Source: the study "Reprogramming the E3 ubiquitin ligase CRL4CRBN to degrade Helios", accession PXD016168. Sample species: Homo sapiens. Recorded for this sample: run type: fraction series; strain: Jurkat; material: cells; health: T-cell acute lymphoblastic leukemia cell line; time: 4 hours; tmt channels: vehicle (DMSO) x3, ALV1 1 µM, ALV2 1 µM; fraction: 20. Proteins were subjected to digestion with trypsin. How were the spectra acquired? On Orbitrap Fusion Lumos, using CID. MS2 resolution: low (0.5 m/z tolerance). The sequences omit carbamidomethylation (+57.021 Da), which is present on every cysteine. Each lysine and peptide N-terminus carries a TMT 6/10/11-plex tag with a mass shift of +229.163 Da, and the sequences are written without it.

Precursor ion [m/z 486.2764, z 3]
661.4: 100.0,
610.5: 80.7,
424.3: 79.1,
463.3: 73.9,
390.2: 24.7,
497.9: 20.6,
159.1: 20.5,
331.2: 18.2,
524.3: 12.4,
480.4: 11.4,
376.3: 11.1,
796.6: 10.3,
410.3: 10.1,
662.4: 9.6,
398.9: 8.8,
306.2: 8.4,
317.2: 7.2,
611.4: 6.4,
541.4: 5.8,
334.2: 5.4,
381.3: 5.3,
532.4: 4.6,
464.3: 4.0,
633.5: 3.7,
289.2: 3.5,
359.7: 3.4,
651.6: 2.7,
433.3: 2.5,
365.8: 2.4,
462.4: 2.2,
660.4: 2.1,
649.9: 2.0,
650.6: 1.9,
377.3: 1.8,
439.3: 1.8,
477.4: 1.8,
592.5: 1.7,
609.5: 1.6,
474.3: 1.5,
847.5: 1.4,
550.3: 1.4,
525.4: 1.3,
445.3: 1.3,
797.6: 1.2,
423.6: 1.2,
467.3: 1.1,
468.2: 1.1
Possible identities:
1. FFHWFSK: 99%
Mods: only the fixed ones
Chemical formula: C69[13C]8H103N13[15N]2O13
Share of listed intensity explained: 81%
From protein: DNA dC->dU-editing enzyme APOBEC-3G (APOBEC3G, Q9HC16)
Protein positions: 70-76
Residues the ladder does not order: F1-F2
Labelled peaks: 159.1 immonium W; 331.2 b3^2+; 376.3 y1; 398.9 y4^2+; 424.3 b4^2+; 463.3 y2; 464.3 y2 iso1; 480.4 prec-H2O^3+; 497.9 b5^2+; 524.3 b2; 525.4 b2 iso1; 610.5 y3; 611.4 y3 iso1; 633.5 a3; 661.4 b3; 662.4 b3 iso1; 796.6 y4; 797.6 y4 iso1; 847.5 b4